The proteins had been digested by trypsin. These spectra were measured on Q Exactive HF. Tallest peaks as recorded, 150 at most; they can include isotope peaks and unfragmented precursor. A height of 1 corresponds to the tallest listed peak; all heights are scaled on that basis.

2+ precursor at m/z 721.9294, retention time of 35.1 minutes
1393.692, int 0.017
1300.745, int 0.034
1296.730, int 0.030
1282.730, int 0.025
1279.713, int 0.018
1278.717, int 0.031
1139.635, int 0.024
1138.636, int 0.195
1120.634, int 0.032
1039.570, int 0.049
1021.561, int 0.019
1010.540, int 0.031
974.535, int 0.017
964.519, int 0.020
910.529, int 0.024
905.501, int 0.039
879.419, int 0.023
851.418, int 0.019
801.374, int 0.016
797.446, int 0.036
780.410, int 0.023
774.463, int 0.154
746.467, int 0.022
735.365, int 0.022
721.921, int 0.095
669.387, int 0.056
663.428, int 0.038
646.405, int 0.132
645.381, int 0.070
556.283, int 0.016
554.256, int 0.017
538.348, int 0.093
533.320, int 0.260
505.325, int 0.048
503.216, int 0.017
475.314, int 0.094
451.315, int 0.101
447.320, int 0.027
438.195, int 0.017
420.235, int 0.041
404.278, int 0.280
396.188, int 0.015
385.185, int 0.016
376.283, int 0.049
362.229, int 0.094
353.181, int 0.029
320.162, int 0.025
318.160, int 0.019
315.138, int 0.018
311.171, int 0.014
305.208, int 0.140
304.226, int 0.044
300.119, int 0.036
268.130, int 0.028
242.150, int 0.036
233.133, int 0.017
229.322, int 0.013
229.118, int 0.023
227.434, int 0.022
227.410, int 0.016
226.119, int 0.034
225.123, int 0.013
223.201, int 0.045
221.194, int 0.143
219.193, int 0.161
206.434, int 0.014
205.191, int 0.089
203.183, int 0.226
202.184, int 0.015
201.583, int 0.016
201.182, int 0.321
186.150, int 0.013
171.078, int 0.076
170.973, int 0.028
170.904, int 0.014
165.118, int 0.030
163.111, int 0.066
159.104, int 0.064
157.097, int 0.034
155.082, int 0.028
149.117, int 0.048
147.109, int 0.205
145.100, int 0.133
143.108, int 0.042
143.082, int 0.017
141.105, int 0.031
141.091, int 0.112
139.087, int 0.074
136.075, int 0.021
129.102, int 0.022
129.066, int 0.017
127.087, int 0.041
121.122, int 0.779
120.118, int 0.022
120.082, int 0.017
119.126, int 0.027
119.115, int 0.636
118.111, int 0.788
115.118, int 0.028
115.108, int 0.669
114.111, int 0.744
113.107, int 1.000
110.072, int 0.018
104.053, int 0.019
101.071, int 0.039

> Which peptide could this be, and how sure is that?
[iTRAQ8plex]-VELQMSK[iTRAQ8plex]
Confidence: 99%
Not ruled out: n/a

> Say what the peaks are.
y1 = 451.315 | y2 = 538.348 | y3 = 669.387 | y4 = 797.446 | y5 = 910.529 | y6 = 1039.570 | b1 = 404.278 | b2 = 533.320 | b3 = 646.405 | b4 = 774.463 | b5 = 905.501 | y6-H2O = 1021.561 | a1 = 376.283 | a2 = 505.325 | a4 = 746.467 | p²⁺ = 721.921 | immonium Q = 101.071 | immonium M = 104.053 | reporter = 113.107 | reporter = 114.111 | reporter = 115.108 | reporter = 115.118 | reporter = 118.111 | reporter = 119.115 | reporter = 120.118 | reporter = 121.122

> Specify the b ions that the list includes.
b1, b2, b3, b4 and b5.